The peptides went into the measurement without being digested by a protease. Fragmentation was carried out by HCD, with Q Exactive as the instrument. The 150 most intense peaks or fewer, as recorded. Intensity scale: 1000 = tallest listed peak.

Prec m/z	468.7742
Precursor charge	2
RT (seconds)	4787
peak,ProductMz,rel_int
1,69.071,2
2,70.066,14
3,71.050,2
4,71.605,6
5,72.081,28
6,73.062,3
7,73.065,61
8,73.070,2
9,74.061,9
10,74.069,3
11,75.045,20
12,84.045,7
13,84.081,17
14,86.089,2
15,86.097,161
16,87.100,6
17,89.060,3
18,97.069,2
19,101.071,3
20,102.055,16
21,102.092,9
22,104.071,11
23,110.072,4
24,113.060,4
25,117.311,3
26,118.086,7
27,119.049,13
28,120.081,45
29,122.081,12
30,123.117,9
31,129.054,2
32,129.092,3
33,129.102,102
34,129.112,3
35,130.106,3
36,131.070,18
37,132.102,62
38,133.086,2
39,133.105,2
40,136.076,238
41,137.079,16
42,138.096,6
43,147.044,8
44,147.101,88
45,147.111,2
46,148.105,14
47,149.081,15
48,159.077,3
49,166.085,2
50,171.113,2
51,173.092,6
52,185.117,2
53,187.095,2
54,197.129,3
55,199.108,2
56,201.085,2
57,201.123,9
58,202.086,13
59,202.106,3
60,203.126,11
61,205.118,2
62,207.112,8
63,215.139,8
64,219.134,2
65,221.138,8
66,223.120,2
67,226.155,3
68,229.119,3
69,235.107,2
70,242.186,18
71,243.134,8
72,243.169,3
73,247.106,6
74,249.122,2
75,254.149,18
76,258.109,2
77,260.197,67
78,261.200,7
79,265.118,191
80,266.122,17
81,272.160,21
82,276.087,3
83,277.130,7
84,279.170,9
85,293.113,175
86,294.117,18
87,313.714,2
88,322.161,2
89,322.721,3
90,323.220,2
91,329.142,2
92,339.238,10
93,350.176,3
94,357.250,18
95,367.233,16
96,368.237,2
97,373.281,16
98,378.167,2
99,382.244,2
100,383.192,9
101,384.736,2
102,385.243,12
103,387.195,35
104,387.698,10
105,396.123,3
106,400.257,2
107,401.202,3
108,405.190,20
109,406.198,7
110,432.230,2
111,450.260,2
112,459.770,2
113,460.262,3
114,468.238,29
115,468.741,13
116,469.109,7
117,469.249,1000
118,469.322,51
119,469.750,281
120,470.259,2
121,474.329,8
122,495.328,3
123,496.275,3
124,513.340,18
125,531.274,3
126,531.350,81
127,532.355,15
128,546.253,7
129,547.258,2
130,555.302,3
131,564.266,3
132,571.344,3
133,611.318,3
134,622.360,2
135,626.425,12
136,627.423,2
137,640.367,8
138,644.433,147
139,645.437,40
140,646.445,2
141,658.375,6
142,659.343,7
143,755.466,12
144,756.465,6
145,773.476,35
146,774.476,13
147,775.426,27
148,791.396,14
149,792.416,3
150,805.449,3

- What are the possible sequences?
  {"YEIGTIKL": 0.99}

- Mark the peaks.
  y(1) +L = 132.102; y(2) +K = 260.197; y(3) +I = 373.281; y(4) +T = 474.329; y(5) +G = 531.350; y(6) +I = 644.433; y(6)++ = 322.721; y(7) +E = 773.476; b(2) +YE = 293.113; b(3) +I = 406.198; b(5) +GT = 564.266; b(7) +IK = 805.449; y(2)-H2O = 242.186; y(2)-NH3 = 243.169; y(5)-H2O = 513.340; y(6)-H2O = 626.425; y(6)-H2O++ = 313.714; y(7)-H2O = 755.466; b(5)-H2O = 546.253; b(6)-H2O = 659.343; a(2) = 265.118; prec-H2O++ = 459.770; prec-NH3++ = 460.262; int(GT) = 159.077; int(IG) = 171.113; int(TI-H2O) = 197.129; int(TI) = 215.139; int(EI) = 243.134; int(IGT-H2O) = 254.149; int(IGT) = 272.160; int(IGTI) = 385.243; int(GTIK) = 400.257; int(EIGT) = 401.202; imm T = 74.061; imm E-H2O = 84.045; imm K-NH3 = 84.081; imm L/I = 86.097; imm E = 102.055; imm Y = 136.076; imm L/I isotope = 87.100; y(1) isotope = 133.105; imm Y isotope = 137.079; y(2) isotope = 261.200; a(2) isotope = 266.122; b(2) isotope = 294.117; y(6)++ isotope = 323.220; y(5) isotope = 532.355; b(5)-H2O isotope = 547.258; y(6)-H2O isotope = 627.423; y(6) isotope = 645.437; y(6) 2nd isotope = 646.445; y(7)-H2O isotope = 756.465; y(7) isotope = 774.476

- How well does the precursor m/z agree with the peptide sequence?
  The mass error is +1.1 ppm, as the calculated m/z is 468.7737.